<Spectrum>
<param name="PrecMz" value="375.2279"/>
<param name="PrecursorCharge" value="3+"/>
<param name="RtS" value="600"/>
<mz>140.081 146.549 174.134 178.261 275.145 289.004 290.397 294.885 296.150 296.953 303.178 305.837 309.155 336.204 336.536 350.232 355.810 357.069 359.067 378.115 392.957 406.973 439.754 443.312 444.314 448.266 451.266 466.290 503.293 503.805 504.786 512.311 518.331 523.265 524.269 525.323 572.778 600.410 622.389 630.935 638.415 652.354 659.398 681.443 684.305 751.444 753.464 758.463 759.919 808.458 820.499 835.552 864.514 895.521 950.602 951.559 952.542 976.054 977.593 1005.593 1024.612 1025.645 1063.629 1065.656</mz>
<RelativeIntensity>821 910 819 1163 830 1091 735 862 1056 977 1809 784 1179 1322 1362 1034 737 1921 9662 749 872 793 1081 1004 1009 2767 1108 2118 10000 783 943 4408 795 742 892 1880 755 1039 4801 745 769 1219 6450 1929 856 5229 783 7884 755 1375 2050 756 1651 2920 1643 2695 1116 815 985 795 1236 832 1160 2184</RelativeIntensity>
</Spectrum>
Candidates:
- RSIERVHKV: high, 99%
Modifications: none
Calculated monoisotopic mass: 1122.6622 Da
Precursor neutral mass: 1122.662 Da
Fragment annotation:
503.293  c4
758.463  c6
659.398  c5
751.444  z6
622.389  z5
512.311  c8^2
895.521  c7
448.266  c7^2
951.559  z8
466.290  z4
864.514  z7
439.754  b7^2
174.134  c1
503.805  b8^2
638.415  y5

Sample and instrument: organism=Homo sapiens. These peptides were analyzed without prior protease digestion. Tandem mass spectra were obtained by EThcD.